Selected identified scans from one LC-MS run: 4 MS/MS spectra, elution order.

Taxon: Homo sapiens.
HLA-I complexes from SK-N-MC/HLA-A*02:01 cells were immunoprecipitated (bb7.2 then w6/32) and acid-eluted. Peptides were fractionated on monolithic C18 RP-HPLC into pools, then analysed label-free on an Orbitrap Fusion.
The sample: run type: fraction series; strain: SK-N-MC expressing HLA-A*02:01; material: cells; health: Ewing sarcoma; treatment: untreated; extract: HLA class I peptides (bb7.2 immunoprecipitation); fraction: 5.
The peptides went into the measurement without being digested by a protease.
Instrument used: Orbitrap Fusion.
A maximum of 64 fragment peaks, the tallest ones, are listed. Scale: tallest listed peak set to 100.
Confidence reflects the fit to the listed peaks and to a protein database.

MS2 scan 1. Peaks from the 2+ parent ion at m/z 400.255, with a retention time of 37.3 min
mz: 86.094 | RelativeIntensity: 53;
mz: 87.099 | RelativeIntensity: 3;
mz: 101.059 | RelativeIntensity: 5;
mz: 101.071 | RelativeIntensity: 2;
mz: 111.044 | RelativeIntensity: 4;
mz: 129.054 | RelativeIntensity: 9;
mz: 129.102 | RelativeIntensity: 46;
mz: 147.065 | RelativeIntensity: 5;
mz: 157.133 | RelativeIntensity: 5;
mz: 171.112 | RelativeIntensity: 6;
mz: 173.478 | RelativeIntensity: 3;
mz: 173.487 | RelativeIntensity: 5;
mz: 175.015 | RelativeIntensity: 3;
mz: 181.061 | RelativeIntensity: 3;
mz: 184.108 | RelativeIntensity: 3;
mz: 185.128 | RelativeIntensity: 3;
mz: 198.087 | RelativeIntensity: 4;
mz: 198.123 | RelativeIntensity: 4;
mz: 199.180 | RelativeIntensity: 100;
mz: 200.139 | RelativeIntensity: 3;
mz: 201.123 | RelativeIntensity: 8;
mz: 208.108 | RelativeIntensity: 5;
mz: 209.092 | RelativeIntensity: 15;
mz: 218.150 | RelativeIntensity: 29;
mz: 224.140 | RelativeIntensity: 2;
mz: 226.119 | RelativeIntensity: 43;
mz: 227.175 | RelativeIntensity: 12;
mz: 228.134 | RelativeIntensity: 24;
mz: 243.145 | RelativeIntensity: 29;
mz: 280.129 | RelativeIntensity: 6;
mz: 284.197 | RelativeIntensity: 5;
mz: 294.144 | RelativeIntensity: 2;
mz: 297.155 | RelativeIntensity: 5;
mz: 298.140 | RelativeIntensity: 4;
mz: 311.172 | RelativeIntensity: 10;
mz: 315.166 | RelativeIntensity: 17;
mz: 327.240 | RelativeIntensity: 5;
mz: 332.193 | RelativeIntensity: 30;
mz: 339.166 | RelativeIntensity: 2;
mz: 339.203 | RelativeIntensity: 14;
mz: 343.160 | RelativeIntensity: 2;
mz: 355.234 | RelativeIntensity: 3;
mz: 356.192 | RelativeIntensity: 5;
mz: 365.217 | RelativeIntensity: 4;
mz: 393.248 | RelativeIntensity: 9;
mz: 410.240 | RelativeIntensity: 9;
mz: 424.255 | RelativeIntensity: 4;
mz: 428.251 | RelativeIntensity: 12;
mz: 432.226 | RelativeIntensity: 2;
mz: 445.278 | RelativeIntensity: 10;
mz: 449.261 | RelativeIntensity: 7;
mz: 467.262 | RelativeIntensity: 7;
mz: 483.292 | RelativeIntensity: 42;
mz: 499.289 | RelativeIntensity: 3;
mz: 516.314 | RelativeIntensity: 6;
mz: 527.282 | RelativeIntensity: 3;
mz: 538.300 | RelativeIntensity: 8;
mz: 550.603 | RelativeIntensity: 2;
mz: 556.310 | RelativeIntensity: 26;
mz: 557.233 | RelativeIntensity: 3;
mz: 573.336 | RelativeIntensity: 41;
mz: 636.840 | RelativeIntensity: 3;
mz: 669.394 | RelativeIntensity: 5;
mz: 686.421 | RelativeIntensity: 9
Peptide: LLGALNKA
Confidence: very strong
Calculated mass: 798.4963 Da
Stretches of unproven order: K7-A8
Interpreted peaks:
mz: 86.094 | RelativeIntensity: 53 | ion: unknown;
mz: 87.099 | RelativeIntensity: 3 | ion: unknown;
mz: 101.059 | RelativeIntensity: 5 | ion: unknown;
mz: 101.071 | RelativeIntensity: 2 | ion: unknown;
mz: 111.044 | RelativeIntensity: 4 | ion: unknown;
mz: 129.054 | RelativeIntensity: 9 | ion: unknown;
mz: 129.102 | RelativeIntensity: 46 | ion: unknown;
mz: 147.065 | RelativeIntensity: 5 | ion: unknown;
mz: 157.133 | RelativeIntensity: 5 | ion: int AL-CO;
mz: 171.112 | RelativeIntensity: 6 | ion: int LG;
mz: 173.478 | RelativeIntensity: 3 | ion: unknown;
mz: 173.487 | RelativeIntensity: 5 | ion: unknown;
mz: 175.015 | RelativeIntensity: 3 | ion: unknown;
mz: 181.061 | RelativeIntensity: 3 | ion: unknown;
mz: 184.108 | RelativeIntensity: 3 | ion: unknown;
mz: 185.128 | RelativeIntensity: 3 | ion: int AL;
mz: 198.087 | RelativeIntensity: 4 | ion: unknown;
mz: 198.123 | RelativeIntensity: 4 | ion: unknown;
mz: 199.180 | RelativeIntensity: 100 | ion: a2;
mz: 200.139 | RelativeIntensity: 3 | ion: y2-H2O;
mz: 201.123 | RelativeIntensity: 8 | ion: y2-NH3;
mz: 208.108 | RelativeIntensity: 5 | ion: unknown;
mz: 209.092 | RelativeIntensity: 15 | ion: unknown;
mz: 218.150 | RelativeIntensity: 29 | ion: y2;
mz: 224.140 | RelativeIntensity: 2 | ion: unknown;
mz: 226.119 | RelativeIntensity: 43 | ion: unknown;
mz: 227.175 | RelativeIntensity: 12 | ion: b2;
mz: 228.134 | RelativeIntensity: 24 | ion: int LN;
mz: 243.145 | RelativeIntensity: 29 | ion: int NK;
mz: 280.129 | RelativeIntensity: 6 | ion: unknown;
mz: 284.197 | RelativeIntensity: 5 | ion: b3;
mz: 294.144 | RelativeIntensity: 2 | ion: unknown;
mz: 297.155 | RelativeIntensity: 5 | ion: unknown;
mz: 298.140 | RelativeIntensity: 4 | ion: unknown;
mz: 311.172 | RelativeIntensity: 10 | ion: unknown;
mz: 315.166 | RelativeIntensity: 17 | ion: y3-NH3;
mz: 327.240 | RelativeIntensity: 5 | ion: a4;
mz: 332.193 | RelativeIntensity: 30 | ion: y3;
mz: 339.166 | RelativeIntensity: 2 | ion: unknown;
mz: 339.203 | RelativeIntensity: 14 | ion: unknown;
mz: 343.160 | RelativeIntensity: 2 | ion: unknown;
mz: 355.234 | RelativeIntensity: 3 | ion: b4;
mz: 356.192 | RelativeIntensity: 5 | ion: int GALN;
mz: 365.217 | RelativeIntensity: 4 | ion: unknown;
mz: 393.248 | RelativeIntensity: 9 | ion: unknown;
mz: 410.240 | RelativeIntensity: 9 | ion: unknown;
mz: 424.255 | RelativeIntensity: 4 | ion: unknown;
mz: 428.251 | RelativeIntensity: 12 | ion: y4-NH3;
mz: 432.226 | RelativeIntensity: 2 | ion: unknown;
mz: 445.278 | RelativeIntensity: 10 | ion: y4;
mz: 449.261 | RelativeIntensity: 7 | ion: unknown;
mz: 467.262 | RelativeIntensity: 7 | ion: unknown;
mz: 483.292 | RelativeIntensity: 42 | ion: unknown;
mz: 499.289 | RelativeIntensity: 3 | ion: y5-NH3;
mz: 516.314 | RelativeIntensity: 6 | ion: y5;
mz: 527.282 | RelativeIntensity: 3 | ion: unknown;
mz: 538.300 | RelativeIntensity: 8 | ion: unknown;
mz: 550.603 | RelativeIntensity: 2 | ion: unknown;
mz: 556.310 | RelativeIntensity: 26 | ion: y6-NH3;
mz: 557.233 | RelativeIntensity: 3 | ion: unknown;
mz: 573.336 | RelativeIntensity: 41 | ion: y6;
mz: 636.840 | RelativeIntensity: 3 | ion: unknown;
mz: 669.394 | RelativeIntensity: 5 | ion: y7-NH3;
mz: 686.421 | RelativeIntensity: 9 | ion: y7

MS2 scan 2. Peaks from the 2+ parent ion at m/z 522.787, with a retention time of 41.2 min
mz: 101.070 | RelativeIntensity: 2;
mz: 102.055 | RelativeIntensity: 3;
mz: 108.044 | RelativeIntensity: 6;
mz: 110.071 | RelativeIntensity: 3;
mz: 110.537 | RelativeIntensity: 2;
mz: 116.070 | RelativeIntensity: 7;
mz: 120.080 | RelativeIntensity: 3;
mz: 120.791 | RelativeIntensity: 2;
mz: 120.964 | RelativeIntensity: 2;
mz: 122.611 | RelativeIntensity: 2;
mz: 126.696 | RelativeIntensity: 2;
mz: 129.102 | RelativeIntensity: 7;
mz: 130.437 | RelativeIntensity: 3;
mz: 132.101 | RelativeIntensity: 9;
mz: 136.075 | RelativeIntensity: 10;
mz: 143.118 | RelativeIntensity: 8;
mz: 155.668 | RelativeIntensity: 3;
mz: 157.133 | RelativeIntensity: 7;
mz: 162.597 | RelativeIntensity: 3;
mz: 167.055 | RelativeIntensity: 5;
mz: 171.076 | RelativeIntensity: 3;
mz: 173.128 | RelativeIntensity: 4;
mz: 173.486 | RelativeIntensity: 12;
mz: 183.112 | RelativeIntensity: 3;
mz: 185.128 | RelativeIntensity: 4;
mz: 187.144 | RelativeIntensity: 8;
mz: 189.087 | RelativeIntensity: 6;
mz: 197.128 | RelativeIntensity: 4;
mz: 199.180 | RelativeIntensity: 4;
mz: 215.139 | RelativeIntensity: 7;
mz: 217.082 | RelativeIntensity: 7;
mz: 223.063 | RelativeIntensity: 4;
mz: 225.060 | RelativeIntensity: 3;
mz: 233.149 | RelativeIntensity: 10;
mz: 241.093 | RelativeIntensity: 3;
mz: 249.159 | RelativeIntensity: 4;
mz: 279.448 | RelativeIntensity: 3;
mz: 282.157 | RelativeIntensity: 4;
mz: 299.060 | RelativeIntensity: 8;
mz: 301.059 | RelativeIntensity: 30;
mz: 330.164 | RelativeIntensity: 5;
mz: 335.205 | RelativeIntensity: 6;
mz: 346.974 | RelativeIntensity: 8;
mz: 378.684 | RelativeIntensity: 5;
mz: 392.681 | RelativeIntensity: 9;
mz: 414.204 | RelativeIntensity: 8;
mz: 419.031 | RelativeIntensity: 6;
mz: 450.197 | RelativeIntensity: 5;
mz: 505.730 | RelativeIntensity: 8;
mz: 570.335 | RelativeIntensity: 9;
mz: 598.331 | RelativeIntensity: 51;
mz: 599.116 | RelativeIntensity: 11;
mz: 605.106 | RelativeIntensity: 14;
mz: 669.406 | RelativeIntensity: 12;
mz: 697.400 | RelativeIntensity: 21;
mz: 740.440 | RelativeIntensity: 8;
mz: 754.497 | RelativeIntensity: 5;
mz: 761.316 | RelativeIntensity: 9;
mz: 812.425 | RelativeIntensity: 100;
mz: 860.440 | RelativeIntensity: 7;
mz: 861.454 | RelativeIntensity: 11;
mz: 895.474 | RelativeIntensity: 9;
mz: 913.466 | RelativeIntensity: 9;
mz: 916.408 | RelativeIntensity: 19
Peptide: ALRQEVDTL
Confidence: very strong
Calculated mass: 1043.5611 Da
Stretches of unproven order: A1-L2, R3-E5
Interpreted peaks:
mz: 101.070 | RelativeIntensity: 2 | ion: Q immonium;
mz: 102.055 | RelativeIntensity: 3 | ion: E immonium;
mz: 108.044 | RelativeIntensity: 6 | ion: unknown;
mz: 110.071 | RelativeIntensity: 3 | ion: unknown;
mz: 110.537 | RelativeIntensity: 2 | ion: unknown;
mz: 116.070 | RelativeIntensity: 7 | ion: unknown;
mz: 120.080 | RelativeIntensity: 3 | ion: unknown;
mz: 120.791 | RelativeIntensity: 2 | ion: unknown;
mz: 120.964 | RelativeIntensity: 2 | ion: unknown;
mz: 122.611 | RelativeIntensity: 2 | ion: unknown;
mz: 126.696 | RelativeIntensity: 2 | ion: unknown;
mz: 129.102 | RelativeIntensity: 7 | ion: unknown;
mz: 130.437 | RelativeIntensity: 3 | ion: unknown;
mz: 132.101 | RelativeIntensity: 9 | ion: y1;
mz: 136.075 | RelativeIntensity: 10 | ion: unknown;
mz: 143.118 | RelativeIntensity: 8 | ion: unknown;
mz: 155.668 | RelativeIntensity: 3 | ion: unknown;
mz: 157.133 | RelativeIntensity: 7 | ion: a2;
mz: 162.597 | RelativeIntensity: 3 | ion: unknown;
mz: 167.055 | RelativeIntensity: 5 | ion: unknown;
mz: 171.076 | RelativeIntensity: 3 | ion: unknown;
mz: 173.128 | RelativeIntensity: 4 | ion: unknown;
mz: 173.486 | RelativeIntensity: 12 | ion: unknown;
mz: 183.112 | RelativeIntensity: 3 | ion: unknown;
mz: 185.128 | RelativeIntensity: 4 | ion: b2;
mz: 187.144 | RelativeIntensity: 8 | ion: unknown;
mz: 189.087 | RelativeIntensity: 6 | ion: int DT-CO;
mz: 197.128 | RelativeIntensity: 4 | ion: unknown;
mz: 199.180 | RelativeIntensity: 4 | ion: unknown;
mz: 215.139 | RelativeIntensity: 7 | ion: y2-H2O;
mz: 217.082 | RelativeIntensity: 7 | ion: int DT;
mz: 223.063 | RelativeIntensity: 4 | ion: unknown;
mz: 225.060 | RelativeIntensity: 3 | ion: unknown;
mz: 233.149 | RelativeIntensity: 10 | ion: y2;
mz: 241.093 | RelativeIntensity: 3 | ion: unknown;
mz: 249.159 | RelativeIntensity: 4 | ion: unknown;
mz: 279.448 | RelativeIntensity: 3 | ion: unknown;
mz: 282.157 | RelativeIntensity: 4 | ion: unknown;
mz: 299.060 | RelativeIntensity: 8 | ion: unknown;
mz: 301.059 | RelativeIntensity: 30 | ion: unknown;
mz: 330.164 | RelativeIntensity: 5 | ion: y3-H2O;
mz: 335.205 | RelativeIntensity: 6 | ion: unknown;
mz: 346.974 | RelativeIntensity: 8 | ion: unknown;
mz: 378.684 | RelativeIntensity: 5 | ion: unknown;
mz: 392.681 | RelativeIntensity: 9 | ion: unknown;
mz: 414.204 | RelativeIntensity: 8 | ion: int RQE;
mz: 419.031 | RelativeIntensity: 6 | ion: unknown;
mz: 450.197 | RelativeIntensity: 5 | ion: unknown;
mz: 505.730 | RelativeIntensity: 8 | ion: unknown;
mz: 570.335 | RelativeIntensity: 9 | ion: a5;
mz: 598.331 | RelativeIntensity: 51 | ion: b5;
mz: 599.116 | RelativeIntensity: 11 | ion: unknown;
mz: 605.106 | RelativeIntensity: 14 | ion: unknown;
mz: 669.406 | RelativeIntensity: 12 | ion: a6;
mz: 697.400 | RelativeIntensity: 21 | ion: b6;
mz: 740.440 | RelativeIntensity: 8 | ion: unknown;
mz: 754.497 | RelativeIntensity: 5 | ion: unknown;
mz: 761.316 | RelativeIntensity: 9 | ion: unknown;
mz: 812.425 | RelativeIntensity: 100 | ion: b7;
mz: 860.440 | RelativeIntensity: 7 | ion: y7;
mz: 861.454 | RelativeIntensity: 11 | ion: unknown;
mz: 895.474 | RelativeIntensity: 9 | ion: unknown;
mz: 913.466 | RelativeIntensity: 9 | ion: b8;
mz: 916.408 | RelativeIntensity: 19 | ion: unknown

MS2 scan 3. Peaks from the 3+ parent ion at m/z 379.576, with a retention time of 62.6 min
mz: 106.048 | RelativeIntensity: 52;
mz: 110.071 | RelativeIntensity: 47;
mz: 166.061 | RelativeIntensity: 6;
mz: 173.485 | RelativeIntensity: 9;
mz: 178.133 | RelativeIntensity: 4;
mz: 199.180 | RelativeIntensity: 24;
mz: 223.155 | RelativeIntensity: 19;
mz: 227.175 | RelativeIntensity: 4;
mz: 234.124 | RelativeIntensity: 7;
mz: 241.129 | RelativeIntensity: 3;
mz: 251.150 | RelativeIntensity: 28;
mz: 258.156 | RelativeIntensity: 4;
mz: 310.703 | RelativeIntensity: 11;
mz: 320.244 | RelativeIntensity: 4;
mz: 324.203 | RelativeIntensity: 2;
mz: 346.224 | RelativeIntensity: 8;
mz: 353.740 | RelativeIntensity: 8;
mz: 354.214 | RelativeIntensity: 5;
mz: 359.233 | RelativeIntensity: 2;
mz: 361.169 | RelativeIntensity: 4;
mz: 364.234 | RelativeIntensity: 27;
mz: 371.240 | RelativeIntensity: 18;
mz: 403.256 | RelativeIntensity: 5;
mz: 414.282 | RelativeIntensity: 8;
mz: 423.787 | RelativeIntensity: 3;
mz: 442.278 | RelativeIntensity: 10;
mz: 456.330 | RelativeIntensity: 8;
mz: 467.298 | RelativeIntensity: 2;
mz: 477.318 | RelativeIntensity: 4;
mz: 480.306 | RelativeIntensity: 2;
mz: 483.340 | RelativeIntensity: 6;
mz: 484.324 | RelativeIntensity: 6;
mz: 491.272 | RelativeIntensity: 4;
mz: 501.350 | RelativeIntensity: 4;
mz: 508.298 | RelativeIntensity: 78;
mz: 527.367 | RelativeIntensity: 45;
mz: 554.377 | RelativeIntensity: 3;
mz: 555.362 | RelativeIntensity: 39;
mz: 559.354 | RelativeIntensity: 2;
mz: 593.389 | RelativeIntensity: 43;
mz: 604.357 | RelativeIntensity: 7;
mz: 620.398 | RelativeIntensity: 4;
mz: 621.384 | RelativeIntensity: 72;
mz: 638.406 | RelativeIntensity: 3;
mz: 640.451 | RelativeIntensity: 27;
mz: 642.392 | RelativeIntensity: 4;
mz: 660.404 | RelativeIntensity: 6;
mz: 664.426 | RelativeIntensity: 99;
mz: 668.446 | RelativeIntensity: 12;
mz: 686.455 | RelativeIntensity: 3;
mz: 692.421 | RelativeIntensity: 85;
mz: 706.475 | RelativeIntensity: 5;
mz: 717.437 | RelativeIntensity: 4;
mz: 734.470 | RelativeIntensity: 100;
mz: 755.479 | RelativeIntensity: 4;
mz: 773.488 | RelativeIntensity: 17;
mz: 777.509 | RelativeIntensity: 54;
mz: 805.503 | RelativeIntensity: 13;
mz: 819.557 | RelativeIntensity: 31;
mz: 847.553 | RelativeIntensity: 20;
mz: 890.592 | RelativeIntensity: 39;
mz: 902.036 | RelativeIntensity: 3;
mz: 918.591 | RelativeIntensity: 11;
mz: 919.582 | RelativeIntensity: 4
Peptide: LLHLTRLALS
Confidence: very strong
Calculated mass: 1135.7077 Da
Stretches of unproven order: none
Interpreted peaks:
mz: 106.048 | RelativeIntensity: 52 | ion: y1;
mz: 110.071 | RelativeIntensity: 47 | ion: H immonium;
mz: 166.061 | RelativeIntensity: 6 | ion: unknown;
mz: 173.485 | RelativeIntensity: 9 | ion: unknown;
mz: 178.133 | RelativeIntensity: 4 | ion: unknown;
mz: 199.180 | RelativeIntensity: 24 | ion: a2;
mz: 223.155 | RelativeIntensity: 19 | ion: unknown;
mz: 227.175 | RelativeIntensity: 4 | ion: b2;
mz: 234.124 | RelativeIntensity: 7 | ion: unknown;
mz: 241.129 | RelativeIntensity: 3 | ion: unknown;
mz: 251.150 | RelativeIntensity: 28 | ion: unknown;
mz: 258.156 | RelativeIntensity: 4 | ion: unknown;
mz: 310.703 | RelativeIntensity: 11 | ion: unknown;
mz: 320.244 | RelativeIntensity: 4 | ion: unknown;
mz: 324.203 | RelativeIntensity: 2 | ion: unknown;
mz: 346.224 | RelativeIntensity: 8 | ion: b3-H2O;
mz: 353.740 | RelativeIntensity: 8 | ion: unknown;
mz: 354.214 | RelativeIntensity: 5 | ion: unknown;
mz: 359.233 | RelativeIntensity: 2 | ion: unknown;
mz: 361.169 | RelativeIntensity: 4 | ion: unknown;
mz: 364.234 | RelativeIntensity: 27 | ion: b3;
mz: 371.240 | RelativeIntensity: 18 | ion: int LTR;
mz: 403.256 | RelativeIntensity: 5 | ion: y4;
mz: 414.282 | RelativeIntensity: 8 | ion: unknown;
mz: 423.787 | RelativeIntensity: 3 | ion: unknown;
mz: 442.278 | RelativeIntensity: 10 | ion: int TRLA;
mz: 456.330 | RelativeIntensity: 8 | ion: unknown;
mz: 467.298 | RelativeIntensity: 2 | ion: unknown;
mz: 477.318 | RelativeIntensity: 4 | ion: b4;
mz: 480.306 | RelativeIntensity: 2 | ion: unknown;
mz: 483.340 | RelativeIntensity: 6 | ion: unknown;
mz: 484.324 | RelativeIntensity: 6 | ion: int LTRL;
mz: 491.272 | RelativeIntensity: 4 | ion: unknown;
mz: 501.350 | RelativeIntensity: 4 | ion: unknown;
mz: 508.298 | RelativeIntensity: 78 | ion: int HLTR;
mz: 527.367 | RelativeIntensity: 45 | ion: unknown;
mz: 554.377 | RelativeIntensity: 3 | ion: unknown;
mz: 555.362 | RelativeIntensity: 39 | ion: unknown;
mz: 559.354 | RelativeIntensity: 2 | ion: y5;
mz: 593.389 | RelativeIntensity: 43 | ion: unknown;
mz: 604.357 | RelativeIntensity: 7 | ion: unknown;
mz: 620.398 | RelativeIntensity: 4 | ion: unknown;
mz: 621.384 | RelativeIntensity: 72 | ion: unknown;
mz: 638.406 | RelativeIntensity: 3 | ion: unknown;
mz: 640.451 | RelativeIntensity: 27 | ion: unknown;
mz: 642.392 | RelativeIntensity: 4 | ion: y6-H2O;
mz: 660.404 | RelativeIntensity: 6 | ion: y6;
mz: 664.426 | RelativeIntensity: 99 | ion: unknown;
mz: 668.446 | RelativeIntensity: 12 | ion: unknown;
mz: 686.455 | RelativeIntensity: 3 | ion: unknown;
mz: 692.421 | RelativeIntensity: 85 | ion: unknown;
mz: 706.475 | RelativeIntensity: 5 | ion: a6;
mz: 717.437 | RelativeIntensity: 4 | ion: b6-NH3;
mz: 734.470 | RelativeIntensity: 100 | ion: b6;
mz: 755.479 | RelativeIntensity: 4 | ion: y7-H2O;
mz: 773.488 | RelativeIntensity: 17 | ion: y7;
mz: 777.509 | RelativeIntensity: 54 | ion: unknown;
mz: 805.503 | RelativeIntensity: 13 | ion: unknown;
mz: 819.557 | RelativeIntensity: 31 | ion: a7;
mz: 847.553 | RelativeIntensity: 20 | ion: b7;
mz: 890.592 | RelativeIntensity: 39 | ion: a8;
mz: 902.036 | RelativeIntensity: 3 | ion: unknown;
mz: 918.591 | RelativeIntensity: 11 | ion: b8;
mz: 919.582 | RelativeIntensity: 4 | ion: b8 M+1

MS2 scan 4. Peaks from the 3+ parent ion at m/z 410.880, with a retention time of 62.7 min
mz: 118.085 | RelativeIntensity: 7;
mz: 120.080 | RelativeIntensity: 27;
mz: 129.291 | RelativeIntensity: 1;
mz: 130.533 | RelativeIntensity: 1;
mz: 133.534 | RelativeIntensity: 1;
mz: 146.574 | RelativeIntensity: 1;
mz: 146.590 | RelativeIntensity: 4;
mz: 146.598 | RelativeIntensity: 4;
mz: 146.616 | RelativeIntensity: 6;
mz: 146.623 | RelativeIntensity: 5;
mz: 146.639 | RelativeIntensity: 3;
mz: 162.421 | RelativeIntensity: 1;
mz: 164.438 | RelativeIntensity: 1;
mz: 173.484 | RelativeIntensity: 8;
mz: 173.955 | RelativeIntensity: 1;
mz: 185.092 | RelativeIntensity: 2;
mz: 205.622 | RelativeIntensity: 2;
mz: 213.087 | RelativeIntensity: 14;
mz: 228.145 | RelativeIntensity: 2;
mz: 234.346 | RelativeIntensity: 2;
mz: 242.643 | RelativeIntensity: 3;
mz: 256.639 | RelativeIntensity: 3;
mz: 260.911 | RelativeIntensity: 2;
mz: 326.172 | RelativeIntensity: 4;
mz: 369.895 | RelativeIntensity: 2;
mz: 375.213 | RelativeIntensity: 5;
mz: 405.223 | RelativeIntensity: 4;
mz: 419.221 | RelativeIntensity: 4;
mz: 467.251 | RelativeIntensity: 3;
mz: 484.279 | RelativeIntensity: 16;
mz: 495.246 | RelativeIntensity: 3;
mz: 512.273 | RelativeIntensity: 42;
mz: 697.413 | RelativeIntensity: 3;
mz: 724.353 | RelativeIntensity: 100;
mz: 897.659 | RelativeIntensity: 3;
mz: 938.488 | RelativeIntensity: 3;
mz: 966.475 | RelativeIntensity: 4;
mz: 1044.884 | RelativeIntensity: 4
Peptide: RAFHPDLEFV
Confidence: very strong
Calculated mass: 1229.6193 Da
Stretches of unproven order: R1-A2, P5-D6
Interpreted peaks:
mz: 118.085 | RelativeIntensity: 7 | ion: y1;
mz: 120.080 | RelativeIntensity: 27 | ion: F immonium;
mz: 129.291 | RelativeIntensity: 1 | ion: unknown;
mz: 130.533 | RelativeIntensity: 1 | ion: unknown;
mz: 133.534 | RelativeIntensity: 1 | ion: unknown;
mz: 146.574 | RelativeIntensity: 1 | ion: unknown;
mz: 146.590 | RelativeIntensity: 4 | ion: unknown;
mz: 146.598 | RelativeIntensity: 4 | ion: unknown;
mz: 146.616 | RelativeIntensity: 6 | ion: unknown;
mz: 146.623 | RelativeIntensity: 5 | ion: unknown;
mz: 146.639 | RelativeIntensity: 3 | ion: unknown;
mz: 162.421 | RelativeIntensity: 1 | ion: unknown;
mz: 164.438 | RelativeIntensity: 1 | ion: unknown;
mz: 173.484 | RelativeIntensity: 8 | ion: unknown;
mz: 173.955 | RelativeIntensity: 1 | ion: unknown;
mz: 185.092 | RelativeIntensity: 2 | ion: int PD-CO;
mz: 205.622 | RelativeIntensity: 2 | ion: unknown;
mz: 213.087 | RelativeIntensity: 14 | ion: int PD;
mz: 228.145 | RelativeIntensity: 2 | ion: b2;
mz: 234.346 | RelativeIntensity: 2 | ion: unknown;
mz: 242.643 | RelativeIntensity: 3 | ion: unknown;
mz: 256.639 | RelativeIntensity: 3 | ion: b4²⁺;
mz: 260.911 | RelativeIntensity: 2 | ion: unknown;
mz: 326.172 | RelativeIntensity: 4 | ion: int PDL;
mz: 369.895 | RelativeIntensity: 2 | ion: unknown;
mz: 375.213 | RelativeIntensity: 5 | ion: b3;
mz: 405.223 | RelativeIntensity: 4 | ion: unknown;
mz: 419.221 | RelativeIntensity: 4 | ion: b7²⁺;
mz: 467.251 | RelativeIntensity: 3 | ion: unknown;
mz: 484.279 | RelativeIntensity: 16 | ion: a4;
mz: 495.246 | RelativeIntensity: 3 | ion: b4-NH3;
mz: 512.273 | RelativeIntensity: 42 | ion: b4;
mz: 697.413 | RelativeIntensity: 3 | ion: unknown;
mz: 724.353 | RelativeIntensity: 100 | ion: b6;
mz: 897.659 | RelativeIntensity: 3 | ion: unknown;
mz: 938.488 | RelativeIntensity: 3 | ion: a8;
mz: 966.475 | RelativeIntensity: 4 | ion: b8;
mz: 1044.884 | RelativeIntensity: 4 | ion: unknown